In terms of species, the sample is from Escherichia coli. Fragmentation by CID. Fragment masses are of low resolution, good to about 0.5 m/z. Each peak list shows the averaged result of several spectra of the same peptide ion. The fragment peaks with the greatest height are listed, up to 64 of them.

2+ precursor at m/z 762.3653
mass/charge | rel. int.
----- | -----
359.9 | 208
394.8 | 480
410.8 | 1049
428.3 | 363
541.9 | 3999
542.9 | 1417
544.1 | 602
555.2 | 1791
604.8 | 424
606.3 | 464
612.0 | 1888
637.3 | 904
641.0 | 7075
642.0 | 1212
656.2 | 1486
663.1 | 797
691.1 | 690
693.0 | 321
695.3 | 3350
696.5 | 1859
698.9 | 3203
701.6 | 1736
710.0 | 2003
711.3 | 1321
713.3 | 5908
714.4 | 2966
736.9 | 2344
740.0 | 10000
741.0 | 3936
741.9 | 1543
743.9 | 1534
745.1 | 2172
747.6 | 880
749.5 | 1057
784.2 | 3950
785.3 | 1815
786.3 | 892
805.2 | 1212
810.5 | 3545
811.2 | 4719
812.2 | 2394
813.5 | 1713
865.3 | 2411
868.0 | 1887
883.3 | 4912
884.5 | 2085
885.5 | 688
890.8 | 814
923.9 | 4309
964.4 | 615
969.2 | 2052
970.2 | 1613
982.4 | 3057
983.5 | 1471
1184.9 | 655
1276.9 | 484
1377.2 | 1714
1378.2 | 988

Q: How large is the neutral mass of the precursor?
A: From (m/z − 1.00728) × 2 we get 1522.716 Da.

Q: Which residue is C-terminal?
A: Lysine, written K.

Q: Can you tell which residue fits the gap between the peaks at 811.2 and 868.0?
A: The gap comes to 56.8. The residue that fits is glycine (G), residue mass 57.0.

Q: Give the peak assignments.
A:
m/z 394.8: y3
m/z 555.2: y4
m/z 656.2: y5
m/z 713.3: y6
m/z 784.2: y7
m/z 883.3: y8
m/z 982.4: y9
m/z 410.8: b4
m/z 541.9: b5
m/z 641.0: b6
m/z 740.0: b7
m/z 811.2: b8
m/z 868.0: b9
m/z 969.2: b10
m/z 1377.2: b13
m/z 865.3: y8-H2O
m/z 964.4: y9-H2O
m/z 604.8: y11-H2O++
m/z 542.9: b5 13C
m/z 642.0: b6 13C
m/z 714.4: y6 13C
m/z 741.0: b7 13C
m/z 785.3: y7 13C
m/z 812.2: b8 13C
m/z 970.2: b10 13C
m/z 983.5: y9 13C
m/z 1378.2: b13 13C

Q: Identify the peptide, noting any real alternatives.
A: Q[Gln->pyro-Glu]ADLMVVAGTC[Carbamidomethyl]FTK (confident)

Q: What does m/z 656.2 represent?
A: m/z 656.2: y5, the last 5 residues (TCFTK), charge 1+.

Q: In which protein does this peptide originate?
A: NADH-quinone oxidoreductase subunit B (nuoB, P0AFC7), residues 92 to 105.

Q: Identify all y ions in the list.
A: y3, y4, y5, y6, y7, y8 and y9.